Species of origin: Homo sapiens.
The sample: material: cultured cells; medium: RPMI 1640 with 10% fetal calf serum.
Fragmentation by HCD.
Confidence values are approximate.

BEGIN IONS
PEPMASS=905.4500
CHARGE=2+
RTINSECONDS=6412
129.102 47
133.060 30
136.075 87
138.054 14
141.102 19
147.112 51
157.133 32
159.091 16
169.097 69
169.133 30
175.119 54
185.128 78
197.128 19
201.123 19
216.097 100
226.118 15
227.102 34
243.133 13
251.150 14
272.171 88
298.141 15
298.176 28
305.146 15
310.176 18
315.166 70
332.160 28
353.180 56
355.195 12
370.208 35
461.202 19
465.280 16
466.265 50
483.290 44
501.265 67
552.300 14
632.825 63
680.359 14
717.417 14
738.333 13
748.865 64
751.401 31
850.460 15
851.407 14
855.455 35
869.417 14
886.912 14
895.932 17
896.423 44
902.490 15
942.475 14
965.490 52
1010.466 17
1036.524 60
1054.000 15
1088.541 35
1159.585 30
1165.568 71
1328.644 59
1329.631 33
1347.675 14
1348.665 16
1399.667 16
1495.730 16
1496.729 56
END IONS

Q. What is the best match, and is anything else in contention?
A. LAEPAYEADVAQLEYK
Confidence: very strong

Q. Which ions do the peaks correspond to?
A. 129.102 y1-H2O, 136.075 imm Y, 147.112 y1, 157.133 a2, 185.128 b2, 298.141 int. AEP, 310.176 y2, 332.160 int. PAY, 461.202 int. EPAY, 552.300 y4, 680.359 y5, 748.865 y13++, 751.401 y6, 850.460 y7, 965.490 y8, 1036.524 y9, 1165.568 y10, 1399.667 y12, 1496.729 y13

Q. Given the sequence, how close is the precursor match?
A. Computed m/z 905.4489, giving +1.2 ppm error.

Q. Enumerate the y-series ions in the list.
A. y1, y2, y4, y5, y6, y7, y8, y9, y10, y12 and y13.